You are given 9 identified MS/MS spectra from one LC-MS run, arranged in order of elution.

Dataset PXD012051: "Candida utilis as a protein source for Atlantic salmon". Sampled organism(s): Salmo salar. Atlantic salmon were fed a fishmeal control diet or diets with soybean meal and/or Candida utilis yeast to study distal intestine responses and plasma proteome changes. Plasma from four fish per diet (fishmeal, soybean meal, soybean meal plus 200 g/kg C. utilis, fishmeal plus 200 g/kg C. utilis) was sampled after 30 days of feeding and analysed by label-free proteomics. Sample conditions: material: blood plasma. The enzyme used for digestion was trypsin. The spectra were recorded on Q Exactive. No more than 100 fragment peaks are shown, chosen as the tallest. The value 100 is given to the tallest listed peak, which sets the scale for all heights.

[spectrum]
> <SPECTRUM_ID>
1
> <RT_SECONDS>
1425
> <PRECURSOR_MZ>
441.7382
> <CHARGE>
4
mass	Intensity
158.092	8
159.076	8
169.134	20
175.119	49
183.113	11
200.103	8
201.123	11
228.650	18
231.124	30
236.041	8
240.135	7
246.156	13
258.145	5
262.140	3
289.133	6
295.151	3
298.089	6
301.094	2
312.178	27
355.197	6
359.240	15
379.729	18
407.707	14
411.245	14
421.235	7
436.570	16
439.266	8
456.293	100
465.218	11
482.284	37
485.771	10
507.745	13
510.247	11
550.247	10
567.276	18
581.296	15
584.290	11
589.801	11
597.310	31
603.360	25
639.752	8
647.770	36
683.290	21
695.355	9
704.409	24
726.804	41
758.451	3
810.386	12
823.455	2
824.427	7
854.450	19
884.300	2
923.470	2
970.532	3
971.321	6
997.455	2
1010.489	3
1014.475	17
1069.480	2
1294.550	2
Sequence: LDTHRDGKHTFPIAR, probability 99%
Protein: Hemopexin (hpxb, A0A1S3MVQ2)
Fragment assignments:
mz,ion
456.29,y4
175.12,y1
603.36,y5
704.41,y6
228.65,y4++
359.24,y3
581.30,b10++
246.16,y2
201.12,a2
439.27,y4-NH3
158.09,y1-NH3
421.24,y7++
923.47,b8
823.46,y7-H2O

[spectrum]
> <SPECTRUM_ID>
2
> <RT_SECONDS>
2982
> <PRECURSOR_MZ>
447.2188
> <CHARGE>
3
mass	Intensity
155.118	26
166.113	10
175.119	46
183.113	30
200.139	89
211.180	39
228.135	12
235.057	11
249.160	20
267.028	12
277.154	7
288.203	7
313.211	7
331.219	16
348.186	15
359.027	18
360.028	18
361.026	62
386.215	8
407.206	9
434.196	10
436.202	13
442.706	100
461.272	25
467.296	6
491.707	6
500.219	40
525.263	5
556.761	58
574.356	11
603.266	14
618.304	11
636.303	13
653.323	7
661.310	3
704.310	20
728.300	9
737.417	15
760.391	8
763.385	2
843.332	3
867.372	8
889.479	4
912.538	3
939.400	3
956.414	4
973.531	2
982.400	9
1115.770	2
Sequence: NILDYTC(cam)ERR, probability 99%
Fragment assignments:
mz,ion
442.71,y6++
200.14,a2
556.76,y8++
175.12,y1
500.22,y7++
704.31,y5-NH3
331.22,y2
603.27,y4-NH3
228.14,b2
434.20,y6-NH3++
166.11,y2++
982.40,y7-NH3
867.37,y6-NH3
313.21,y2-H2O
491.71,y7-NH3++
Likely interfering peptide: GVYILNSK, 2+, precursor 447.26. Ions: y3 348.19, y4 461.27, y5 574.36, y6 737.42

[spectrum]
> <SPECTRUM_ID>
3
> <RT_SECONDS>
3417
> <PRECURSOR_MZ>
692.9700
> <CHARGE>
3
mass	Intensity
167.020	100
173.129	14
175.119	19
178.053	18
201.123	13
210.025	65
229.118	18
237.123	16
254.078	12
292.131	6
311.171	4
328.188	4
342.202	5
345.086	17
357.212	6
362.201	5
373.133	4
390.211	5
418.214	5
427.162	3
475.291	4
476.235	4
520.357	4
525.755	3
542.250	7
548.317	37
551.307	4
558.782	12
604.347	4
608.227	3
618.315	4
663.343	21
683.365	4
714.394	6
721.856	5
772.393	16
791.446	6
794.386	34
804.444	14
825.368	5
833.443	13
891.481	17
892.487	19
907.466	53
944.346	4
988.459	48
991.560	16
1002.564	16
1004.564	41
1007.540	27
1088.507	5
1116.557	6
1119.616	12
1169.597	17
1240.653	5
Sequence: DSC(cam)TGDSGGAYVLMDGSTKR, probability 90%
Protein: complement subcomponent C1r (c1r, A0ABM3DC40)
Fragment assignments:
mz,ion
907.47,y8
548.32,y5
794.39,y7
663.34,y6
175.12,y1
345.09,b3-H2O
1169.60,y10
292.13,internal GAY
1240.65,y11

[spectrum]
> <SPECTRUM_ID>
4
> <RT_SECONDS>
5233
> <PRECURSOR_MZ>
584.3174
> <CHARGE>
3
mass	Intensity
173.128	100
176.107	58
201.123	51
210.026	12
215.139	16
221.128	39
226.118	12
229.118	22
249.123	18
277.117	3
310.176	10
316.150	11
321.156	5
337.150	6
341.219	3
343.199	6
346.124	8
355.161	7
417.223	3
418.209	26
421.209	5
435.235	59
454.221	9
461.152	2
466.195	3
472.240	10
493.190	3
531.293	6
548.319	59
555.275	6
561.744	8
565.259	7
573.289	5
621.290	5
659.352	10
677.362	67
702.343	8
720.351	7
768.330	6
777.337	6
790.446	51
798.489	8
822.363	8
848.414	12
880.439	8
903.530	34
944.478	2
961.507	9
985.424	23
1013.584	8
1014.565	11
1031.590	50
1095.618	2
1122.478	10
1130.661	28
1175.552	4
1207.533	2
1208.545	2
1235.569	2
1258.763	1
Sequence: FTEDKVQLLELPYR, probability 99%
Protein: Antithrombin-III (LOC106613587, A0A1S3T4H3)
Fragment assignments:
mz,ion
677.36,y5
548.32,y4
435.24,y3
790.45,y6
1031.59,y8
221.13,a2
903.53,y7
1130.66,y9
418.21,y3-NH3
249.12,b2
848.41,b7
1014.57,y8-NH3
472.24,internal EDKV
659.35,y5-H2O
961.51,b8
702.34,b6-H2O
1013.58,y8-H2O
346.12,internal TED
720.35,b6
531.29,y4-NH3
343.20,internal DKV
321.16,y2-NH3
621.29,b5
341.22,internal VQL
417.22,y3-H2O
493.19,b4
944.48,b8-NH3
1258.76,y10

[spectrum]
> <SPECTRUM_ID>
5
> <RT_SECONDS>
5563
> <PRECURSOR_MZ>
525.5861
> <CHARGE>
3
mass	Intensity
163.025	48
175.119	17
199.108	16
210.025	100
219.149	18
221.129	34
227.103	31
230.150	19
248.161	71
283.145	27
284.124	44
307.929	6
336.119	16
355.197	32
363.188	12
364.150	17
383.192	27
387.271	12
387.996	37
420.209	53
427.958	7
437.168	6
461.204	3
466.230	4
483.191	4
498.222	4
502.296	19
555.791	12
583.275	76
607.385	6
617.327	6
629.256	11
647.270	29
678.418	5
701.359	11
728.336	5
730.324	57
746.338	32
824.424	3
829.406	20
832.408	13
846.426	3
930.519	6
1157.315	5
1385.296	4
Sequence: TFDPEGVVFYGDTK, probability 99%
Protein: Sex hormone-binding globulin (shbg, A0A1S3N6W1)
Fragment assignments:
mz,ion
583.28,y5
248.16,y2
420.21,y4
284.12,internal PEG
221.13,a2
746.34,b7
647.27,b6
383.19,internal PEGV
829.41,y7
230.15,y2-H2O
364.15,b3
336.12,internal YGD
363.19,y3
629.26,b6-H2O
437.17,internal YGDT
483.19,internal FYGD
461.20,b4

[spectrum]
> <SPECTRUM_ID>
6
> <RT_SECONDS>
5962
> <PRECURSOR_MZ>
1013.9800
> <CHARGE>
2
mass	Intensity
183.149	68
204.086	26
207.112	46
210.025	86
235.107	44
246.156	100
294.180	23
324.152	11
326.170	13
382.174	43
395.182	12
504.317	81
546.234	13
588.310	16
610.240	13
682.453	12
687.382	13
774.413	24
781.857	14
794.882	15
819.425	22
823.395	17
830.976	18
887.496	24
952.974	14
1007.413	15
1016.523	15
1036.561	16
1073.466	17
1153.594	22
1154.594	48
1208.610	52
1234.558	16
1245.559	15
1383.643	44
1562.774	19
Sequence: SFFYVDDHELSVNIDAR, probability 99%
Protein: Complement C3 isoform X1 (LOC106564830, A0A1S3L7F1)
Fragment assignments:
mz,ion
246.16,y2
207.11,a2
1383.64,y12
235.11,b2
382.17,b3
774.41,y7
887.50,y8
1153.59,y10
823.40,y14++
588.31,y5
1016.52,y9
687.38,y6

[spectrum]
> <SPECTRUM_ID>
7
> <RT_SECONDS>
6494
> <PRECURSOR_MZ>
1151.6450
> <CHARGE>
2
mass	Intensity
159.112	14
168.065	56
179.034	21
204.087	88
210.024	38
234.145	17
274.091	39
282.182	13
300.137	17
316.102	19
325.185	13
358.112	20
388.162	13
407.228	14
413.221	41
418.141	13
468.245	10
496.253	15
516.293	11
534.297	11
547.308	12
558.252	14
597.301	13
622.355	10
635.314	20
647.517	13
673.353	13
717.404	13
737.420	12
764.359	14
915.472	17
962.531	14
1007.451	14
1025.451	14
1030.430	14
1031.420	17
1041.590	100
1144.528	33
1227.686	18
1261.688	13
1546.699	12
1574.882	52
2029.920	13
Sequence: IPAMLTTPHLSVPQVGLELASK, probability 90%
Protein: Apolipoprotein B-100 (LOC106571178, A0A1S3M854)
Fragment assignments:
mz,ion
1041.59,y10
1574.88,y15
413.22,b4
1227.69,y12
300.14,internal PAM
234.15,y2
962.53,b9
325.19,internal VPQ
282.18,b3
1261.69,b12
717.40,y7
547.31,y5
622.36,b12-H2O++

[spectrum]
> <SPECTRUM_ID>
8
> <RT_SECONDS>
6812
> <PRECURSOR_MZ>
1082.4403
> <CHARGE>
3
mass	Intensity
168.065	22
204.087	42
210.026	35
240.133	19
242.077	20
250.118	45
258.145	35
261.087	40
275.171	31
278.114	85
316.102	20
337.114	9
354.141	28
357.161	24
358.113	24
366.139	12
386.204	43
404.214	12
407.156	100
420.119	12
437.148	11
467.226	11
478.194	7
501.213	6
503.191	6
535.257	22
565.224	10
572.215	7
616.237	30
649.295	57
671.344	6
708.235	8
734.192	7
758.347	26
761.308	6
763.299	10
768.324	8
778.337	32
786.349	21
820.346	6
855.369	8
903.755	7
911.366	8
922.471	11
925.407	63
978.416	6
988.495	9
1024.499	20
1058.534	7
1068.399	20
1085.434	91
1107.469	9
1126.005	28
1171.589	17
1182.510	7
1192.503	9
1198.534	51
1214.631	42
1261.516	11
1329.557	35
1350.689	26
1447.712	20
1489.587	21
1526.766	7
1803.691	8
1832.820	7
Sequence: NYEPVC(cam)GSDGISYANEC(cam)MLC(cam)FENMEQK, probability 99%
Protein: Trypsin inhibitor ClTI-1 (LOC106611915, A0A1S3SUN6)
Fragment assignments:
mz,ion
407.16,b3
1085.43,y8
278.11,b2
925.41,y7
649.30,y5
1198.53,y9
250.12,a2
386.20,y3-H2O
261.09,b2-NH3
258.15,y2-NH3
1329.56,y10
778.34,y6
275.17,y2
616.24,internal PVC(cam)GSD
357.16,internal PVC(cam)
535.26,y4
1489.59,y11
1068.40,y8-NH3
404.21,y3
420.12,internal C(cam)GSD
1261.52,b12-H2O
437.15,internal C(cam)FE
763.30,b6
1192.50,b11
1803.69,y14
478.19,internal YANE
761.31,y6-NH3
503.19,internal NMEQ
501.21,internal PVC(cam)GS

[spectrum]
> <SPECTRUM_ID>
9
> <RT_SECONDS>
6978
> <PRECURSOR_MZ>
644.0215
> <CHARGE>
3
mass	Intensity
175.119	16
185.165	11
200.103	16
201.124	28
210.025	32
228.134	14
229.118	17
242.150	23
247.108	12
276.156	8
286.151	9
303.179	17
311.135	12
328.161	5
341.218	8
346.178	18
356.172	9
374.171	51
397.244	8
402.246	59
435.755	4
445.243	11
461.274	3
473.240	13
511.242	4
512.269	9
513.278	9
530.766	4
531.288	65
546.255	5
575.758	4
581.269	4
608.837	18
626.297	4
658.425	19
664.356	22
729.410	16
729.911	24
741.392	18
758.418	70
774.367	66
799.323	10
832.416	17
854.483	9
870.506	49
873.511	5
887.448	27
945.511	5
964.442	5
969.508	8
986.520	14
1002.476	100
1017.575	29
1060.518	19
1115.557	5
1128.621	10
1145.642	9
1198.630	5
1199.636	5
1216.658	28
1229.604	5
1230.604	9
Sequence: (pyro)-QYVVLQAQFPDRLLEK, probability 99%
Fragment assignments:
mz,ion
374.17,b3
870.51,y7
1017.58,y8
1216.66,y10
729.91,y12++ M+1
664.36,y11-NH3++
658.43,y5
608.84,y10++
346.18,a3
729.41,y12++
473.24,b4
247.11,a2
445.24,a4
1145.64,y9
341.22,internal VLQ
276.16,y2
328.16,internal QAQ
1199.64,y10-NH3
435.76,y7++